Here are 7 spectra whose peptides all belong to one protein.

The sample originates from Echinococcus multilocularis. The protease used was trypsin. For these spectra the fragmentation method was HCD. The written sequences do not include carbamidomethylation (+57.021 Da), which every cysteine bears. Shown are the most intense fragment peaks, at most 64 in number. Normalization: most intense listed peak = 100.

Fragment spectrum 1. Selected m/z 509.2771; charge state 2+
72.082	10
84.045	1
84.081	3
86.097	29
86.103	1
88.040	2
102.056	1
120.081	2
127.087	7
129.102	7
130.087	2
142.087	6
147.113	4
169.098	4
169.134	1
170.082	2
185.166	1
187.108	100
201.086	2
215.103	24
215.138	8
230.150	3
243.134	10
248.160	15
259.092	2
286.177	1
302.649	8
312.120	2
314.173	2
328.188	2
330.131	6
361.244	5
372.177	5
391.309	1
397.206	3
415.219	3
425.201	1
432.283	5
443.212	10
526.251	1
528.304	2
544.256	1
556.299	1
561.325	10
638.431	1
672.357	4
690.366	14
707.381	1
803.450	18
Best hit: DVLEEAITK (99%)
Fragment annotation: 72.082 imm V, 84.045 imm E-18, 84.081 imm K-17, 86.097 imm L/I, 88.040 a1, 102.056 imm E, 129.102 y1-18, 130.087 y1-17, 147.113 y1, 187.108 a2, 201.086 internal-EA, 215.103 b2, 215.138 internal-IT, 230.150 y2-18, 243.134 internal-LE, 248.160 y2, 259.092 internal-EE, 286.177 internal-AIT, 312.120 internal-EEA-18, 314.173 internal-EAI, 328.188 b3, 330.131 internal-EEA, 361.244 y3, 372.177 internal-LEE, 415.219 internal-EAIT, 432.283 y4, 443.212 internal-LEEA, 561.325 y5, 672.357 y6-18, 690.366 y6, 803.450 y7

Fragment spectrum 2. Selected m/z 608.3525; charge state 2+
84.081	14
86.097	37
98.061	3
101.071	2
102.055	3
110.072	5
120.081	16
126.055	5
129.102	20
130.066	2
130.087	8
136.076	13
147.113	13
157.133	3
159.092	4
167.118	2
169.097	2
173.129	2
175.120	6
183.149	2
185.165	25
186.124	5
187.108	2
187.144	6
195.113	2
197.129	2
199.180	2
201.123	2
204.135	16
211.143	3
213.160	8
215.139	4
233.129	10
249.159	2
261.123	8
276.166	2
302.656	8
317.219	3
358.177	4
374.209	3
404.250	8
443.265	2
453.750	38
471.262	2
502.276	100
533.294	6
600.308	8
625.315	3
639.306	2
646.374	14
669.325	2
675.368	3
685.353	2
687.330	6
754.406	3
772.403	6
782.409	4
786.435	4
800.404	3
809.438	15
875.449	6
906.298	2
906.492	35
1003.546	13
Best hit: LVPPYLESLGK (99%)
Fragment annotation: 84.081 imm K-17, 86.097 imm L/I, 102.055 imm E, 129.102 y1-18, 130.087 y1-17, 136.076 imm Y, 147.113 y1, 167.118 internal-PP-28, 173.129 internal-SL-28, 185.165 a2, 186.124 y2-18, 187.108 y2-17, 195.113 internal-PP, 197.129 internal-VP, 201.123 internal-SL, 204.135 y2, 213.160 b2, 233.129 internal-PY-28, 261.123 internal-PY, 317.219 y3, 358.177 internal-PPY, 374.209 internal-PYL, 404.250 y4, 453.750 y8(2+), 471.262 internal-PPYL, 502.276 y9(2+), 533.294 y5, 646.374 y6, 687.330 internal-PPYLES, 809.438 y7, 906.492 y8, 1003.546 y9

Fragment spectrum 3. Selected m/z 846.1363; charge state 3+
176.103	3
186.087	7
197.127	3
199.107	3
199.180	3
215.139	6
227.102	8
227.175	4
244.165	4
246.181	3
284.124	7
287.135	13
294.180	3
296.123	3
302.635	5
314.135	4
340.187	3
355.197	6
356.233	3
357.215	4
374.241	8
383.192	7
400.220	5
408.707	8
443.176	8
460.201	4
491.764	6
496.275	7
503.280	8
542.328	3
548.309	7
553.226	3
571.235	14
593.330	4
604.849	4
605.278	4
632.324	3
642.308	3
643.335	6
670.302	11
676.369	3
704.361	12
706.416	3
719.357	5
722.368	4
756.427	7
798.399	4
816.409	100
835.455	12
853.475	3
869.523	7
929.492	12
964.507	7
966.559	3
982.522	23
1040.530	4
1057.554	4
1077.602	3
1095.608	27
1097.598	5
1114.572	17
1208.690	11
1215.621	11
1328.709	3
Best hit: EPLPEGVLFLLLTGQIPSEEQVK (99%)
Fragment annotation: 186.087 internal-GQ, 197.127 internal-LT-18, 199.107 a2, 199.180 internal-LL-28, 215.139 internal-LT, 227.102 b2, 227.175 internal-LL, 246.181 y2, 284.124 internal-PEG, 287.135 internal-TGQ, 296.123 internal-PSE-18, 314.135 internal-PSE, 340.187 b3, 357.215 y3-17, 374.241 y3, 383.192 internal-PEGV, 400.220 internal-LTGQ, 408.707 y7(2+), 443.176 internal-PSEE, 496.275 internal-PEGVL, 503.280 y4, 571.235 internal-PSEEQ, 593.330 internal-PLPEGV, 632.324 y5, 670.302 internal-PSEEQV, 704.361 b7-18, 719.357 y6, 722.368 b7, 798.399 y7-18, 816.409 y7, 835.455 b8, 929.492 y8, 964.507 b9-18, 982.522 b9, 1040.530 y9-17, 1057.554 y9, 1077.602 b10-18, 1095.608 b10, 1114.572 y10, 1208.690 b11, 1215.621 y11, 1328.709 y12

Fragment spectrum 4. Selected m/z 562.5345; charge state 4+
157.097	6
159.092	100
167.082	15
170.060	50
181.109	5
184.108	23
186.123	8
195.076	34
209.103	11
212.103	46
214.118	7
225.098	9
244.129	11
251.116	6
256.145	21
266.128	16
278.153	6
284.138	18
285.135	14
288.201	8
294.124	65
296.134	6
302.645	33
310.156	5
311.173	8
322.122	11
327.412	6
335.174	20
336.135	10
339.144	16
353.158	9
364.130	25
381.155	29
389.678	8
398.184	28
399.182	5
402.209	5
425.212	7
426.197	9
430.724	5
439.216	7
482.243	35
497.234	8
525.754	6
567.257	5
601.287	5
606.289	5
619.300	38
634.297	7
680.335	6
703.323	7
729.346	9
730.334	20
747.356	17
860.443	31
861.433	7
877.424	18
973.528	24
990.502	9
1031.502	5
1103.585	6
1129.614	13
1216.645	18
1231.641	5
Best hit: NPWPNVDAHSGVLLQHFGMK (99%)
Fragment annotation: 157.097 internal-GV, 159.092 imm W, 181.109 internal-AH-28, 184.108 a2, 186.123 internal-NV-28, 195.076 b2-17, 209.103 internal-AH, 212.103 b2, 214.118 internal-NV, 225.098 internal-HS, 244.129 internal-SGV, 256.145 internal-PW-28, 278.153 y2, 284.138 internal-PW, 285.135 internal-HF, 296.134 internal-AHS, 310.156 y5(2+), 311.173 internal-PNV, 335.174 y3, 336.135 internal-FGM, 353.158 internal-AHSG, 381.155 b3-17, 398.184 b3, 426.197 internal-PNVD, 430.724 y7(2+), 482.243 y4, 497.234 internal-PNVDA, 619.300 y5, 634.297 internal-PNVDAH, 730.334 y6-17, 747.356 y6, 860.443 y7, 973.528 y8, 1129.614 y10, 1216.645 y11

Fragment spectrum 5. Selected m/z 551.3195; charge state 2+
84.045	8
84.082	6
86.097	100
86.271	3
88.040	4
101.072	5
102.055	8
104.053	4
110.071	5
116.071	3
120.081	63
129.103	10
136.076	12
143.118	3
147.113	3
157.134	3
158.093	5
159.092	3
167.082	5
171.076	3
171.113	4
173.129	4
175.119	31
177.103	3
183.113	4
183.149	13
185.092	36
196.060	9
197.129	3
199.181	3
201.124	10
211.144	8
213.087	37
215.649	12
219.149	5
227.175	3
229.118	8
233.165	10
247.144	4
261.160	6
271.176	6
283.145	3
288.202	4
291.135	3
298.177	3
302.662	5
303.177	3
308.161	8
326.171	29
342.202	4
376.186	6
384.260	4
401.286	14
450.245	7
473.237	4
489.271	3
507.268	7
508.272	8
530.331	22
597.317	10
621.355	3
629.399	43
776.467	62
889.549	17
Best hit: DPLFVELLR (99%)
Fragment annotation: 84.045 imm E-18, 86.097 imm L/I, 88.040 a1, 102.055 imm E, 120.081 imm F, 158.093 y1-17, 175.119 y1, 183.149 internal-PL-28, 185.092 a2, 199.181 internal-LL-28, 201.124 internal-VE-28, 211.144 internal-PL, 213.087 b2, 219.149 internal-FV-28, 227.175 internal-LL, 229.118 internal-VE, 233.165 internal-LF-28, 247.144 internal-FV, 261.160 internal-LF, 271.176 y2-17, 288.202 y2, 298.177 a3, 308.161 b3-18, 326.171 b3, 342.202 internal-VEL, 376.186 internal-FVE, 384.260 y3-17, 401.286 y3, 473.237 b4, 489.271 internal-LFVE, 530.331 y4, 629.399 y5, 776.467 y6, 889.549 y7

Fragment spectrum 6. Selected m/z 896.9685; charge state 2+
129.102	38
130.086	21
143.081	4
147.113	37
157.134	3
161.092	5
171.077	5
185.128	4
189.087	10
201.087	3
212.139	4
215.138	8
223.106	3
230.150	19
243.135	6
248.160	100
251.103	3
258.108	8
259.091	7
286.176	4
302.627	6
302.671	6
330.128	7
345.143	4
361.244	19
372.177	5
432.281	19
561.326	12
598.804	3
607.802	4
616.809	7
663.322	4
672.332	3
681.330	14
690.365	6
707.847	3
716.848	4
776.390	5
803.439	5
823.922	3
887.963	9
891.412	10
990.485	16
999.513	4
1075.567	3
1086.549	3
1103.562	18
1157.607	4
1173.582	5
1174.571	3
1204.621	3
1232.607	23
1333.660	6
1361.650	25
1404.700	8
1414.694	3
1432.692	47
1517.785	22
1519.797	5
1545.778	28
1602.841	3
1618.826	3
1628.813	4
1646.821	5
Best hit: STSSGSLRDVLEEAITK (99%)
Fragment annotation: 129.102 y1-18, 130.086 y1-17, 147.113 y1, 157.134 internal-AI-28, 161.092 a2, 171.077 b2-18, 185.128 internal-AI, 189.087 b2, 201.087 internal-EA, 215.138 internal-IT, 230.150 y2-18, 243.135 internal-LE, 248.160 y2, 258.108 b3-18, 259.091 internal-EE, 286.176 internal-AIT, 330.128 internal-EEA, 345.143 b4-18, 361.244 y3, 372.177 internal-LEE, 432.281 y4, 561.326 y5, 607.802 b12-18(2+), 616.809 b12(2+), 672.332 b13-18(2+), 681.330 b13(2+), 690.365 y6, 707.847 b14-18(2+), 716.848 b14(2+), 776.390 b8, 823.922 b16(2+), 887.963 p-18(2+), 891.412 b9, 990.485 b10, 1075.567 a11, 1086.549 b11-17, 1103.562 b11, 1204.621 a12, 1232.607 b12, 1333.660 a13, 1361.650 b13, 1404.700 a14, 1432.692 b14, 1517.785 a15, 1545.778 b15, 1618.826 a16, 1628.813 b16-18, 1646.821 b16

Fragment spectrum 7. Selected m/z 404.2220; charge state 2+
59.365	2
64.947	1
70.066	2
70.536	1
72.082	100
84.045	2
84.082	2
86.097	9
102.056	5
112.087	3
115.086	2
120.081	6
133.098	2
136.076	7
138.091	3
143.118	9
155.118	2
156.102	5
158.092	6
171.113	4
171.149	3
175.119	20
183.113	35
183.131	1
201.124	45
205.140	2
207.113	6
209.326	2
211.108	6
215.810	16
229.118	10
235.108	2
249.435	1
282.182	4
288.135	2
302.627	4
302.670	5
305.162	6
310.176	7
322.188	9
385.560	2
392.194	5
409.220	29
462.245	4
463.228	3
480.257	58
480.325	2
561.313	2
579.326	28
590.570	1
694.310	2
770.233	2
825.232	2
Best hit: EVVASFR (99%)
Fragment annotation: 72.082 imm V, 84.045 imm E-18, 102.056 a1, 112.087 imm R-17, 120.081 imm F, 143.118 internal-VA-28, 158.092 y1-17, 171.113 internal-VA, 175.119 y1, 201.124 a2, 207.113 internal-SF-28, 211.108 b2-18, 229.118 b2, 235.108 internal-SF, 305.162 y2-17, 310.176 b3-18, 322.188 y2, 392.194 y3-17, 409.220 y3, 462.245 y4-18, 463.228 y4-17, 480.257 y4, 561.313 y5-18, 579.326 y5

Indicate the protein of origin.
Citrate synthase (EmuJ_001028500, A0A068YK77).

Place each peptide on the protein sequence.
STSSGSLRDVLEEAITK (28-44), DVLEEAITK (36-44), EVVASFR (47-53), EPLPEGVLFLLLTGQIPSEEQVK (114-136), DPLFVELLR (249-257), LVPPYLESLGK (384-394), NPWPNVDAHSGVLLQHFGMK (397-416).

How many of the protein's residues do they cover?
Coverage: 87 of 465 residues, 19%.